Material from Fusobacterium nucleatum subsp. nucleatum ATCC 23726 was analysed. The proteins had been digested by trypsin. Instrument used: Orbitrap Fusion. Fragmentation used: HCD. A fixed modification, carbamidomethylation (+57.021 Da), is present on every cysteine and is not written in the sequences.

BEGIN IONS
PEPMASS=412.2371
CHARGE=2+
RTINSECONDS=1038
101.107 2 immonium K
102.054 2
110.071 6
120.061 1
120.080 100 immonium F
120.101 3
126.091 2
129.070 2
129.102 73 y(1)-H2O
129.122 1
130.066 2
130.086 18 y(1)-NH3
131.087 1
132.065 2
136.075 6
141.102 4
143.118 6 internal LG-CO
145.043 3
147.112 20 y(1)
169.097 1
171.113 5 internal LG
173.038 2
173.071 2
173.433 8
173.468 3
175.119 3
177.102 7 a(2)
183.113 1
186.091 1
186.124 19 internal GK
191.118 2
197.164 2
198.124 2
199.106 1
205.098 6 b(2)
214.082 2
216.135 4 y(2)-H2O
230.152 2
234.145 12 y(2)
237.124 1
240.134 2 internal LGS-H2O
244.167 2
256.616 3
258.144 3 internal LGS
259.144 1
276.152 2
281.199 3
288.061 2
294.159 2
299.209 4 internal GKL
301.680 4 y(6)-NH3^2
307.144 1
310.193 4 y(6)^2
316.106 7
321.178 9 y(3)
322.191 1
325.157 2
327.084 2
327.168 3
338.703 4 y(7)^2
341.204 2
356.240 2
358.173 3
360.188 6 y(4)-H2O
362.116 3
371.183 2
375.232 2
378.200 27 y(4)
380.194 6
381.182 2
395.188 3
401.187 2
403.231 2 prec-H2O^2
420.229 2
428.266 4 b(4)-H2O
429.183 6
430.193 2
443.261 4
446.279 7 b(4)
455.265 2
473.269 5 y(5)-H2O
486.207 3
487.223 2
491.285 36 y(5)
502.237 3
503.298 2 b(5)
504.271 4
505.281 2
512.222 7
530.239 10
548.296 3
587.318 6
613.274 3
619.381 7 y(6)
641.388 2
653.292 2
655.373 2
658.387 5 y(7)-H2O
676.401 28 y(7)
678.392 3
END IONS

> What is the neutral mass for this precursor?
Using (m/z − 1.00728) × 2, the mass is 822.460 Da.

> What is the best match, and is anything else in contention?
FGKLGSSK (confidence 99%)

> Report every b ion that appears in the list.
b2, b4 and b5.

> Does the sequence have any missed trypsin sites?
After K3; 1 in total.

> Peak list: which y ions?
y1, y2, y3, y4, y5, y6 and y7.